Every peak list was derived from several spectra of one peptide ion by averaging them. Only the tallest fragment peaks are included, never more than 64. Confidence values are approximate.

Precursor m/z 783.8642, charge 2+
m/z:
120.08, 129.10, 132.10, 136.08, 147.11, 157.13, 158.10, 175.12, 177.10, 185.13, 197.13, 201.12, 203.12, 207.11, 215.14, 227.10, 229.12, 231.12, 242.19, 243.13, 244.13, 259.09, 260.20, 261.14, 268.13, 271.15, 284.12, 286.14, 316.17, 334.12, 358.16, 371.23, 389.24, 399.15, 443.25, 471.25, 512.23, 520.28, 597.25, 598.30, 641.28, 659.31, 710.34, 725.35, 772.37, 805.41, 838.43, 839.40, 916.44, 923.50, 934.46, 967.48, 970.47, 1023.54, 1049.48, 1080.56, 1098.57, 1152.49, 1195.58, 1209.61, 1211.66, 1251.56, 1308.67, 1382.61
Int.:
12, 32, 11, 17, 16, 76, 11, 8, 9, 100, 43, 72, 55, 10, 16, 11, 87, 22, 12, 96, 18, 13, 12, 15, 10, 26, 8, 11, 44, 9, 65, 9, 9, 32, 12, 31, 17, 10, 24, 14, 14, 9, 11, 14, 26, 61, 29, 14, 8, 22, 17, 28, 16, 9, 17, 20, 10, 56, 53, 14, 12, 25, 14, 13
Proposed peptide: AIMVCDEPSTMELK
Assignment confidence: confident
PTMs: none
Molecular formula: C65H111N15O23S3
Matched intensity: 34%
Species: Escherichia coli
Stretches of unproven order: A1-I2, P8-T10
Peak labels: y1-H2O 129.10, y1 147.11, a2 157.13, b2 185.13, y2-H2O 242.19, y2 260.20, PST-H2O internal 268.13, PST internal 286.14, b3 316.17, MVC internal 334.12, y3-H2O 371.23, y3 389.24, y4 520.28, PSTMEL internal 659.31, y7 805.41, y8-H2O 916.44, y8 934.46, y9 1049.48, y10 1152.49, y11 1251.56, y12 1382.61

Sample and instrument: Sample organism: Escherichia coli. Note that fragmentation was by HCD.